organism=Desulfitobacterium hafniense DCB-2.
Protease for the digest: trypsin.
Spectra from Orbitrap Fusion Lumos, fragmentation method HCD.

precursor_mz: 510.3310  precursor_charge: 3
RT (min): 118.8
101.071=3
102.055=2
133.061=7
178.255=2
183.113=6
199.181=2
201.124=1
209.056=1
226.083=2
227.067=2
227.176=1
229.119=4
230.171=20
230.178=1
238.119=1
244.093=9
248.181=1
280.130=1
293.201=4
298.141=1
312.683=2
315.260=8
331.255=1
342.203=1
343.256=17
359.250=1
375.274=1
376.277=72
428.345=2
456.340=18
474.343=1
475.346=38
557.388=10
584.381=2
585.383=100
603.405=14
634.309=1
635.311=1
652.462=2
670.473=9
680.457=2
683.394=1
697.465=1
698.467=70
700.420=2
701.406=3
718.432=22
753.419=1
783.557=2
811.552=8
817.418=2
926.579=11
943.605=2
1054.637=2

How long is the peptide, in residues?
9 residues long.

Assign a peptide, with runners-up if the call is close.
1. (+229.16)-ILELIDQVK(+229.16) [0.99]

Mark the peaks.
101.071 is immonium Q; 102.055 is immonium E; 199.181 is int. LI-CO; 201.124 is int. ID-CO; 227.176 is int. LI; 229.119 is int. ID; 230.171 is whole tag; 244.093 is int. DQ; 315.260 is a1; 342.203 is int. LID; 343.256 is b1; 359.250 is y1-NH3; 376.277 is y1; 428.345 is a2; 456.340 is b2; 475.346 is y2; 557.388 is a3; 585.383 is b3; 603.405 is y3; 670.473 is a4; 680.457 is b4-H2O; 698.467 is b4; 700.420 is y4-H2O; 701.406 is y4-NH3; 718.432 is y4; 783.557 is a5; 811.552 is b5; 926.579 is b6; 1054.637 is b7

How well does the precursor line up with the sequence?
Taking 510.3287 as the calculated m/z, the error equals +4.6 ppm.

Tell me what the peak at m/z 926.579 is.
m/z 926.579 is labelled b6, which refers to the first 6 residues (ILELID), charge 1+.